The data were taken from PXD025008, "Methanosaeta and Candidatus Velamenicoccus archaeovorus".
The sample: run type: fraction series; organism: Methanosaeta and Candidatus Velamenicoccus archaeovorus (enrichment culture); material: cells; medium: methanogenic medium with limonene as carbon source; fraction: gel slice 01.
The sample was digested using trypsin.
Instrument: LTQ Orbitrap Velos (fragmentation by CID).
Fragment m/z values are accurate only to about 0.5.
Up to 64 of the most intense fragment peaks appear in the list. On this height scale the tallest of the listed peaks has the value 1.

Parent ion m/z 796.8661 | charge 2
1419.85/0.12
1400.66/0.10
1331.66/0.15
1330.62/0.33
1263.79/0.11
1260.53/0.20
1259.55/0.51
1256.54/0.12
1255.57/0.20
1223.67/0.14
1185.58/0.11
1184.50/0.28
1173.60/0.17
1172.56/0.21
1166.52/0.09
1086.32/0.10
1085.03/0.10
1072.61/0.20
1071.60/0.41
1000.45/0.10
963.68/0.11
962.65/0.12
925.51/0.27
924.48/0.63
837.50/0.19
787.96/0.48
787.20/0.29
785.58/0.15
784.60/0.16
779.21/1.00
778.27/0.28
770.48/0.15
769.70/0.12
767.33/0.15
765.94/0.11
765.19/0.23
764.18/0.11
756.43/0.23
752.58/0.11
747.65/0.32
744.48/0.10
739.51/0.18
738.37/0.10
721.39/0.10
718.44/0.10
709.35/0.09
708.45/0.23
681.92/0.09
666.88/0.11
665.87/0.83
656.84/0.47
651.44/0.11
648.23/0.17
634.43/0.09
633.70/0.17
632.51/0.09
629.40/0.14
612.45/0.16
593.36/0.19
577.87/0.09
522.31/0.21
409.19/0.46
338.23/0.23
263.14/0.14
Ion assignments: 338.23 y2 +YR | 409.19 y3 +A | 593.36 y5 +AL | 708.45 y6 +D | 837.50 y7 +E | 924.48 y8 +S | 1071.60 y9 +M[Oxidation] | 1172.56 y10 +T | 1259.55 y11 +S | 1330.62 y12 +A | 665.87 y12^2+ | 747.65 y13^2+ +Y | 263.14 b2 +VY | 756.43 b7 | 1000.45 b9 +ED | 1184.50 b11 +AL | 1255.57 b12 +A | 656.84 y12-H2O^2+ | 738.37 b7-H2O | 1166.52 b11-H2O | 1400.66 b13-H2O | 522.31 b5 or y4 | 787.96 prec-H2O^2+ | 709.35 y6 M+1 | 925.51 y8 M+1 | 1072.61 y9 M+1 | 1173.60 y10 M+1 | 1185.58 b11 M+1 | 1256.54 b12 M+1 | 1260.53 y11 M+1 | 1331.66 y12 M+1
Top candidate: VYASTM[Oxidation]SEDALAYR
Confidence: 0.99
Modifications: oxidation on M6
Elemental formula: C68H105N17O25S
Theoretical neutral mass: 1591.7188 Da
Error: -0.7 ppm
Intensity explained: 61%
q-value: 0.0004
Neutral mass: 1591.718 Da